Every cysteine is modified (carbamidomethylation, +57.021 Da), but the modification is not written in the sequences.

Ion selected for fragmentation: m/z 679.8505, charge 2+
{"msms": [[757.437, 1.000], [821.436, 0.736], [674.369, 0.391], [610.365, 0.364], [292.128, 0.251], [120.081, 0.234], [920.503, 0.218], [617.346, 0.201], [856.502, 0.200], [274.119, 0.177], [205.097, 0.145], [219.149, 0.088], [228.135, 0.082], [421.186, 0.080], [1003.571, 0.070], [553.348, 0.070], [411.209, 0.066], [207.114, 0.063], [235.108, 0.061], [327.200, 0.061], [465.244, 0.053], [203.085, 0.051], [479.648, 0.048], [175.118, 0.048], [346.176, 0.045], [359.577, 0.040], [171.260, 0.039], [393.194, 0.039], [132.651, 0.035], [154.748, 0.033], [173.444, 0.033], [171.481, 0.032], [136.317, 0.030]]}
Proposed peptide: FGSFVFGPVVM[Oxidation]R
Confidence: firm
Modifications: oxidation on M11
Theoretical neutral mass: 1357.6853 Da
Mass error: +0.9 ppm
Share of listed intensity explained: 85%
Bonds covered: 7 of 11
Source protein: Pentatricopeptide repeat-containing protein 2, mitochondrial-like (LOC113504744, A0A7E5WRQ0)
Protein's organism: Trichoplusia ni
Measured neutral mass: 1357.686 Da
Interpreted peaks: 120.08 -> imm F | 175.12 -> y1 | 205.10 -> b2 | 207.11 -> int SF-CO | 235.11 -> int SF | 274.12 -> b3-H2O | 292.13 -> b3 | 421.19 -> b4-H2O | 553.35 -> y5-CH4SO | 610.37 -> y6-CH4SO | 617.35 -> y5 | 674.37 -> y6 | 757.44 -> y7-CH4SO | 821.44 -> y7 | 856.50 -> y8-CH4SO | 920.50 -> y8 | 1003.57 -> y9-CH4SO

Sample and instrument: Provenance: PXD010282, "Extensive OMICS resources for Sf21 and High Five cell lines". The study's record names Spodoptera frugiperda and Trichoplusia ni. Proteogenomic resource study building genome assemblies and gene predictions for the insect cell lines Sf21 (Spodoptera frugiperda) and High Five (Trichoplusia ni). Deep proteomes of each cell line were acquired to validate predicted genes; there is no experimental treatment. Conditions of this sample: strain: High Five; material: cells; extract: tryptic peptides, high pH reversed-phase prefractionated; method: MaxQuant Andromeda peak list, HCD FTMS. Proteins were subjected to digestion with trypsin. Fragment m/z values are singly charged equivalents where a charge could be assigned, and as recorded otherwise.